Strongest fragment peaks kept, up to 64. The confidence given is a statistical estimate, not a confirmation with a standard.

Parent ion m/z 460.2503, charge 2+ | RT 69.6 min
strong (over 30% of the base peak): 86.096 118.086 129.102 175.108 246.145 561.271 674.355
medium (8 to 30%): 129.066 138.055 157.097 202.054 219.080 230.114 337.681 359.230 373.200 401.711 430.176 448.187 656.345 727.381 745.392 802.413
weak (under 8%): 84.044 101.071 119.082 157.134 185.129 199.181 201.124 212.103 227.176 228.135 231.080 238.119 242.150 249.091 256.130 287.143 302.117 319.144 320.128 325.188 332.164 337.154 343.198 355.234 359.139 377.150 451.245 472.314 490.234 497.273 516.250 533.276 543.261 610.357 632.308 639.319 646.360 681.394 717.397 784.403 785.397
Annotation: {"y1": 118.09, "y2": 175.11, "y3": 246.15, "y4": 359.23, "y5": 472.31, "b2": 219.08, "b3": 320.13, "b4": 448.19, "b5": 561.27, "b6": 674.36, "b7": 745.39, "b8": 802.41, "y2-H2O": 157.10, "y3-H2O": 228.14, "b3-CH4SO": 256.13, "b3-H2O": 302.12, "b4-H2O": 430.18, "b5-CH4SO": 497.27, "b5-H2O": 543.26, "b6-CH4SO": 610.36, "b6-H2O": 656.35, "b7-CH4SO": 681.39, "b7-H2O": 727.38, "b8-H2O": 784.40, "a5": 533.28, "a6": 646.36, "a7": 717.40, "precursor-H2O++": 451.25, "int(AG)": 129.07, "int(LA-CO)": 157.13, "int(LA)": 185.13, "int(LL-CO)": 199.18, "int(TQ-H2O)": 212.10, "int(LL)": 227.18, "int(TQ)": 230.11, "int(M[+15.9949]T-H2O)": 231.08, "int(QL)": 242.15, "int(M[+15.9949]T)": 249.09, "int(TQL-H2O)": 325.19, "int(TQL)": 343.20, "int(QLL)": 355.23, "int(M[+15.9949]TQ-H2O)": 359.14, "int(M[+15.9949]TQ)": 377.15, "int(M[+15.9949]TQL)": 490.23, "immonium Q-NH3": 84.04, "immonium L/I": 86.10, "immonium Q": 101.07}
Best hit: AM[+15.9949]TQLLAGV - 0.99
PTMs: oxidation on M2; Calculated mass: 918.4845 Da; Mass error: +1.7 ppm; Cleavages seen: 7 of 8; Protein: Tenascin (TNC, P24821); Residues: 3-11; Precursor neutral mass: 918.486 Da

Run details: The sample was prepared from Homo sapiens. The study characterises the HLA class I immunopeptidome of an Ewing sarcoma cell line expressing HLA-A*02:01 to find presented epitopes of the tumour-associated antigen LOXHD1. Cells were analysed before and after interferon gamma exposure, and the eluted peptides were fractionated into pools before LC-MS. Experimental condition: run type: fraction series; strain: SK-N-MC expressing HLA-A*02:01; material: cells; health: Ewing sarcoma; treatment: interferon gamma; dose: 100 IU/mL; time: 24 h; extract: HLA class I peptides (bb7.2 immunoprecipitation); fraction: 5. A protease was not used on the sample before the peptides were measured. Peptides were fragmented with HCD and the spectra were recorded on Orbitrap Fusion.